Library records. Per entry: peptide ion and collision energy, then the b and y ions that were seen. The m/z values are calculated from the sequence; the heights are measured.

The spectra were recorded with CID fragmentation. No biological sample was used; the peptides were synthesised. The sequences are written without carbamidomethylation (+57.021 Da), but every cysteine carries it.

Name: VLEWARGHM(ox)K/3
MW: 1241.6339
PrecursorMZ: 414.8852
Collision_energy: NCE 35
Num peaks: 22
147.113 1 y_1
213.160 11 b_2
244.618 1 y_4^2
294.148 1 y_2
322.668 1 y_5^2
342.202 1 b_3
358.187 2 y_6^2
378.214 1 b_6^2
406.724 2 b_7^2
431.207 1 y_3
451.227 14 y_7^2
475.254 1 b_8^2
488.229 1 y_4
515.748 100 y_8^2
528.282 1 b_4
548.771 1 b_9^2
572.290 47 y_9^2
599.319 1 b_5
644.330 1 y_5
715.367 1 y_6
755.420 1 b_6
812.441 1 b_7

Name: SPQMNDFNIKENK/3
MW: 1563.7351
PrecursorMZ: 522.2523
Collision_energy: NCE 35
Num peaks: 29
147.113 1 y_1
185.092 7 b_2
261.156 19 y_2
313.151 4 b_3
316.192 2 y_5^2
373.214 5 y_6^2
390.198 5 y_3
444.191 9 b_4
446.748 83 y_7^2
504.261 25 y_8^2
558.234 2 b_5
561.283 55 y_9^2
588.279 2 b_10^2
626.803 100 y_10^2
631.377 7 y_5
652.801 22 b_11^2
673.261 32 b_6
690.832 72 y_11^2
709.822 4 b_12^2
739.359 5 y_12^2
745.420 4 y_6
820.329 2 b_7
892.489 2 y_7
934.372 3 b_8
1007.516 1 y_8
1047.456 4 b_9
1121.559 1 y_9
1175.551 1 b_10
1252.599 1 y_10

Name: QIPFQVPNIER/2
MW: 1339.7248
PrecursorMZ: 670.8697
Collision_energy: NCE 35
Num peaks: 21
242.150 8 b_2
304.162 1 y_2
339.203 1 b_3
364.208 1 y_6^2
417.246 1 y_3
428.238 1 y_7^2
486.271 1 b_4
501.772 1 y_8^2
531.289 1 y_4
550.298 100 y_9^2
606.840 1 y_10^2
614.330 3 b_5
628.341 43 y_5
713.398 6 b_6
727.410 14 y_6
810.451 1 b_7
855.468 5 y_7
1002.537 1 y_8
1037.578 1 b_9
1099.589 63 y_9
1166.620 1 b_10

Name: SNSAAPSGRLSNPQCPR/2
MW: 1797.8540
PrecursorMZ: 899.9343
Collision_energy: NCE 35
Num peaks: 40
272.172 9 y_2
289.114 3 b_3
360.151 2 b_4
431.188 4 b_5
432.202 11 y_3
471.244 1 b_10^2
486.240 3 y_8^2
514.760 1 b_11^2
528.241 3 b_6
560.261 3 y_4
564.291 7 y_9^2
592.801 10 y_10^2
615.273 3 b_7
620.307 2 b_13^2
636.317 6 y_11^2
657.314 100 y_5
684.844 36 y_12^2
720.362 21 y_13^2
755.881 21 y_14^2
764.352 6 b_15^2
771.357 24 y_6
799.397 17 y_15^2
812.878 3 b_16^2
828.396 22 b_9
856.418 15 y_16^2
858.389 38 y_7
941.480 9 b_10
971.473 47 y_8
1028.512 13 b_11
1127.574 2 y_9
1142.555 83 b_12
1184.595 1 y_10
1239.608 4 b_13
1271.627 1 y_11
1367.666 21 b_14
1368.680 26 y_12
1439.717 1 y_13
1510.754 5 y_14
1527.697 24 b_15
1624.750 6 b_16

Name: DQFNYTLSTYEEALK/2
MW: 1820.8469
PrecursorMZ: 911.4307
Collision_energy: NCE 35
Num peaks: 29
260.197 1 y_2
331.234 3 y_3
391.161 5 b_3
427.219 1 y_7^2
460.277 6 y_4
505.204 7 b_4
527.277 1 y_9^2
589.319 10 y_5
659.332 1 y_11^2
668.267 37 b_5
716.354 1 y_12^2
752.383 27 y_6
769.315 11 b_6
853.430 27 y_7
853.917 27 y_14^2
882.399 27 b_7
940.462 100 y_8
969.431 6 b_8
1053.546 45 y_9
1070.479 3 b_9
1154.594 83 y_10
1233.542 2 b_10
1317.657 25 y_11
1362.585 3 b_11
1431.700 19 y_12
1491.627 2 b_12
1562.665 5 b_13
1578.769 12 y_13
1675.749 5 b_14

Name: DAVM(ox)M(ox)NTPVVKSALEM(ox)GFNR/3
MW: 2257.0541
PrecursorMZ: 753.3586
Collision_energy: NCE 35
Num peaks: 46
247.130 1 y_4^2
286.140 5 b_3
289.162 3 y_2
320.647 1 y_5^2
385.169 2 y_6^2
433.175 7 b_4
436.230 3 y_3
441.711 6 y_7^2
477.229 1 y_8^2
493.252 15 y_4
520.745 3 y_9^2
580.211 5 b_5
584.793 40 y_10^2
634.327 16 y_11^2
640.287 18 y_5
653.312 15 b_12^2
683.861 5 y_12^2
688.831 15 b_13^2
694.253 10 b_6
732.387 100 y_13^2
745.373 9 b_14^2
769.330 25 y_6
782.911 22 y_14^2
795.301 12 b_7
809.894 3 b_15^2
839.933 32 y_15^2
882.414 47 y_7
883.412 21 b_16^2
892.354 3 b_8
913.450 58 y_16^2
953.451 7 y_8
985.457 5 b_18^2
986.968 89 y_17^2
991.422 8 b_9
1036.502 7 y_18^2
1040.483 10 y_9
1042.479 9 b_19^2
1090.491 13 b_10
1168.578 2 y_10
1218.586 1 b_11
1267.646 1 y_11
1305.618 1 b_12
1376.655 1 b_13
1463.767 1 y_13
1489.739 1 b_14
1618.781 1 b_15

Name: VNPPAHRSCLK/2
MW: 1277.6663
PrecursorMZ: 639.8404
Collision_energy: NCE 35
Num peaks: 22
214.119 1 b_2
260.197 1 y_2
311.171 1 b_3
408.224 1 b_4
420.228 1 y_3
479.261 1 b_5
484.758 2 y_8^2
507.260 1 y_4
510.246 1 b_9^2
533.285 100 y_9^2
566.788 5 b_10^2
590.306 4 y_10^2
616.320 1 b_6
663.361 1 y_5
772.421 1 b_7
800.420 1 y_6
859.453 1 b_8
871.457 1 y_7
968.509 4 y_8
1019.484 1 b_9
1065.562 6 y_9
1132.568 1 b_10